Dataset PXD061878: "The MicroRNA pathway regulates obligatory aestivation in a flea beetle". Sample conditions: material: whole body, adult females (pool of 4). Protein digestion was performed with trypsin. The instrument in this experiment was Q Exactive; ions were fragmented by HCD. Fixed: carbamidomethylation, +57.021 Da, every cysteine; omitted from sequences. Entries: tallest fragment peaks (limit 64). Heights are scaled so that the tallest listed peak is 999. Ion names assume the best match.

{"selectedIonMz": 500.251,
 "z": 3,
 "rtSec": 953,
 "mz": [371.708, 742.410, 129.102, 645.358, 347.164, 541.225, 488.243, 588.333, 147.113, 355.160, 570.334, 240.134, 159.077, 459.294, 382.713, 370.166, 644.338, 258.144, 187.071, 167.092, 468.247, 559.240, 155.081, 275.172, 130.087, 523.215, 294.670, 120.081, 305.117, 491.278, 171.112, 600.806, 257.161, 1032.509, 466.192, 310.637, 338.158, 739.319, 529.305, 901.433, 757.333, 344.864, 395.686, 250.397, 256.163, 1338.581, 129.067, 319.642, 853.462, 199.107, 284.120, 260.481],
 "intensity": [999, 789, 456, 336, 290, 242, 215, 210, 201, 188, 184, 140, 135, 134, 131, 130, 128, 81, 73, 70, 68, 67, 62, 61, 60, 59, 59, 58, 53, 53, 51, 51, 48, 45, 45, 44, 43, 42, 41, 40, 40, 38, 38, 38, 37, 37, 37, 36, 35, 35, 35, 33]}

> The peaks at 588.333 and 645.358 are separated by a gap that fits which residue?
Peak-to-peak difference 57.025; matches glycine (G), residue mass 57.021.

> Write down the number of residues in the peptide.
14 amino acid residues.

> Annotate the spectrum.
y7^2: 371.708
y7: 742.410
y1-18: 129.102
y6: 645.358
b5-18: 541.225
y5: 588.333
y1: 147.113
b3-18: 355.160
y5-18: 570.334
b2-18: 240.134
int EG-28: 159.077
y4: 459.294
b7-18^2: 370.166
b2: 258.144
int EG: 187.071
int PGEAI: 468.247
b5: 559.240
int GP: 155.081
y2: 275.172
y1-17: 130.087
y5^2: 294.670
int PT-28: 171.112
y2-18: 257.161
b7-18: 739.319
b7: 757.333
b6-18^2: 319.642
int PT: 199.107

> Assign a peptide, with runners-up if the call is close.
EKDEGPTPGEAIQK, 99%

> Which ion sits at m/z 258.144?
The signal at m/z 258.144 corresponds to b2, namely the first 2 residues (EK), charge 1+.

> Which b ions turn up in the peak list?
b2, b5 and b7.

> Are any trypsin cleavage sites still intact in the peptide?
1 found, after K2.

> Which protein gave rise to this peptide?
Charged multivesicular body protein 4b (PSYICH_LOCUS11995, A0A9P0D8J9), residues 12 to 25.